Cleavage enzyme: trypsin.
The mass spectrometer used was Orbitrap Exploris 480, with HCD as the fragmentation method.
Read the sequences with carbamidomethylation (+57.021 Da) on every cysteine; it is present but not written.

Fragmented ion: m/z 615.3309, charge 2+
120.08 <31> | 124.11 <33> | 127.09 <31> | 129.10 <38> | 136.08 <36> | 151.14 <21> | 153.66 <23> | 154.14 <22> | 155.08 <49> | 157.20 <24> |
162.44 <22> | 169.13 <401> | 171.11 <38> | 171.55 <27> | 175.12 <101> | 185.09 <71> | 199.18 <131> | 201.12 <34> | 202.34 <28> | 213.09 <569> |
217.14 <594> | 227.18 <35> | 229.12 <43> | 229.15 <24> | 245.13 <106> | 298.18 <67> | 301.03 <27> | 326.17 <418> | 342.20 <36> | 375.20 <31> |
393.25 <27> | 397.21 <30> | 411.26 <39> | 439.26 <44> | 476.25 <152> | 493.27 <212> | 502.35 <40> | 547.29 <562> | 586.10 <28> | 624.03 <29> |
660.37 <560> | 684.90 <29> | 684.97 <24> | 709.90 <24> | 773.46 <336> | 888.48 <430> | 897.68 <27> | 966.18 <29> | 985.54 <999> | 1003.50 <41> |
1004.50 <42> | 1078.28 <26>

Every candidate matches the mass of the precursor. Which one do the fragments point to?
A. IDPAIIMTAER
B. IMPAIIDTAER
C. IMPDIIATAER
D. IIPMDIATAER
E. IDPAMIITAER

Select C (IMPDIIATAER). Compare the matched b and y ions: 6 for A, 7 for B, 10 for C, 7 for D and 6 for E.

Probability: 0.99
Fragment annotation:
| m/z | ion |
|---|---|
| 985.54 | y(9)+ |
| 217.14 | a(2)+ |
| 213.09 | internal-PD |
| 547.29 | y(5)+ |
| 660.37 | y(6)+ |
| 888.48 | y(8)+ |
| 326.17 | internal-PDI |
| 773.46 | y(7)+ |
| 493.27 | y(9)++ |
| 476.25 | y(4)+ |
| 199.18 | internal-II-CO |
| 245.13 | b(2)+ |
| 175.12 | y(1)+ |
| 185.09 | internal-PD-CO |
| 439.26 | internal-PDII |
| 229.12 | internal-DI |
| 342.20 | internal-DII |
| 227.18 | internal-II |
| 201.12 | internal-DI-CO |
| 375.20 | y(3)+ |